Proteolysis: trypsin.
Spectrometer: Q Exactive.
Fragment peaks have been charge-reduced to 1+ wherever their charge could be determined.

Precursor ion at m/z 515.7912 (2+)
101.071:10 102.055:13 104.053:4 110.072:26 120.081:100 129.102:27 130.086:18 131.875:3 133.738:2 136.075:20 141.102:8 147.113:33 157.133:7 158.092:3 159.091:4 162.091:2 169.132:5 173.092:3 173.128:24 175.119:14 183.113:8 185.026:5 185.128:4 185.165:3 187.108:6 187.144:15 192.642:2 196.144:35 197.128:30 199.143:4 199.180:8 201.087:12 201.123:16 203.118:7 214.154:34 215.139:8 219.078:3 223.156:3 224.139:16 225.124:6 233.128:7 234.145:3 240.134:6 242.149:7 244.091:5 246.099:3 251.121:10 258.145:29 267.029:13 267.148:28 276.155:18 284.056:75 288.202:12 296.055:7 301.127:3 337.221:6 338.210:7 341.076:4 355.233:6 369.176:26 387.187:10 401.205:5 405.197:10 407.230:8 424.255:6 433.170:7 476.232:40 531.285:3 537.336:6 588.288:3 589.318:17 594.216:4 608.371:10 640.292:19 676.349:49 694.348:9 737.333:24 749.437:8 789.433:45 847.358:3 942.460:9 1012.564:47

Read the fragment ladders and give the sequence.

At charge 2+, a precursor m/z of 515.7912 gives a neutral mass of 1029.568 Da.

The y-ion series, read from the C-terminus, with a start of 19.018 (water plus a proton):
y1 147.113: +128.095 = K
y2 276.155: +129.042 = E
y3 405.197: +129.042 = E
y4 476.232: +71.035 = A
y5 589.318: +113.086 = L/I
y6 676.349: +87.031 = S
y7 789.433: +113.084 = L/I
Gap between the last y ion and the whole peptide (MH+): 241.14 = possibly L/I + Q (order not shown)

b ions read from the N-terminal end; the starting point is a proton (1.007):
b2 242.149: +241.142 = possibly L/I + Q (order not shown)
b3 355.233: +113.084 = L/I

Reading, N- to C-terminus: <gap 241.142>LSLAEEK (unresolved stretches are given as masses). Each L may be isoleucine.

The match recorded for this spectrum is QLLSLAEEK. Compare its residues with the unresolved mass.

QL weighs 241.143, for the gap of 241.142.
The peptide's calculated mass is 1029.571 Da.

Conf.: 0.99
Matched peaks:
mz,ion
147.113,y1 +K
276.155,y2 +E
405.197,y3 +E
476.232,y4 +A
589.318,y5 +L
676.349,y6 +S
789.433,y7 +L
242.149,b2 +QL
355.233,b3 +L
129.102,y1-H2O
130.086,y1-NH3
258.145,y2-H2O
387.187,y3-H2O
224.139,b2-H2O
225.124,b2-NH3
337.221,b3-H2O
338.210,b3-NH3
424.255,b4-H2O
537.336,b5-H2O
608.371,b6-H2O
101.071,a1
214.154,a2
401.205,internal SLAE
102.055,Imm-E